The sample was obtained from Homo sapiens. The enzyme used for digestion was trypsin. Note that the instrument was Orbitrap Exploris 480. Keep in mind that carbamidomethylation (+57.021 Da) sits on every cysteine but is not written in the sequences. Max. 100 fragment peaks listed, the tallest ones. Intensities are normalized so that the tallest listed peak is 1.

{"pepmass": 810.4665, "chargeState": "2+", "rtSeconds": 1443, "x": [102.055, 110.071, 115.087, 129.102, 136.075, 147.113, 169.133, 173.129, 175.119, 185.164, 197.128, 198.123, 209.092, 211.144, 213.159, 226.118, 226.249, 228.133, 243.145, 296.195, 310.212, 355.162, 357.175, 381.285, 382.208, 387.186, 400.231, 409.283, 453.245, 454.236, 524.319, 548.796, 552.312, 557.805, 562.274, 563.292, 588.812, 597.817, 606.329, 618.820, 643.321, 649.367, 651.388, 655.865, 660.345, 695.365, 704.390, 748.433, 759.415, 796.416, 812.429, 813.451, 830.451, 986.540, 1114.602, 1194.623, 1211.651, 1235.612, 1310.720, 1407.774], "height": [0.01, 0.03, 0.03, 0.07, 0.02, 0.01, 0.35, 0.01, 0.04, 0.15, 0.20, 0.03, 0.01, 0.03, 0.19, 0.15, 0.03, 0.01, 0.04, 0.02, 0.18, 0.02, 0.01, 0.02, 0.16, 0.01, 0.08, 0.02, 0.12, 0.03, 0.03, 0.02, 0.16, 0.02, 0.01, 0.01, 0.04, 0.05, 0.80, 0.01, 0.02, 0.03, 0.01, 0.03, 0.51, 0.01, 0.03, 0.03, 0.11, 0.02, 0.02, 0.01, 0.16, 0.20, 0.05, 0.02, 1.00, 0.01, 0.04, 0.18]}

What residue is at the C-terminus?
Arginine (R).

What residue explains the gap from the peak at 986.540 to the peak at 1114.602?
The residue mass of glutamine (Q) is 128.059, which matches the gap of 128.062.

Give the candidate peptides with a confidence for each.
1. VLPVPQK(+27.99)AVPYPQR, 90%

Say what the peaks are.
175.119 is y1+, 400.231 is y3+, 563.292 is y4+, 660.345 is y5+, 759.415 is y6+, 830.451 is y7+, 986.540 is y8+, 1114.602 is y9+, 557.805 is y9++, 1211.651 is y10+, 606.329 is y10++, 1310.720 is y11+, 655.865 is y11++, 1407.774 is y12+, 704.390 is y12++, 213.159 is b2+, 310.212 is b3+, 409.283 is b4+, 643.321 is y5-NH3+, 1194.623 is y10-NH3+, 597.817 is y10-NH3++, 185.164 is a2+, 381.285 is a4+, 169.133 is internal PV-CO, 197.128 is internal PV, 198.123 is internal PQ-CO, 211.144 is internal LP, 226.118 is internal PQ, 228.133 is internal K(+27.99)A, 382.208 is internal PQK(+27.99), 453.245 is internal PQK(+27.99)A, 552.312 is internal PQK(+27.99)AV, 649.367 is internal PVPQK(+27.99)A, 136.075 is immonium Y

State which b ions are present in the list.
b2, b3 and b4.

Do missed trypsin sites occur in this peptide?
The peptide contains none.

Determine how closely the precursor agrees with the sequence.
The calculated value is m/z 810.4670, and the resulting error is -0.7 ppm.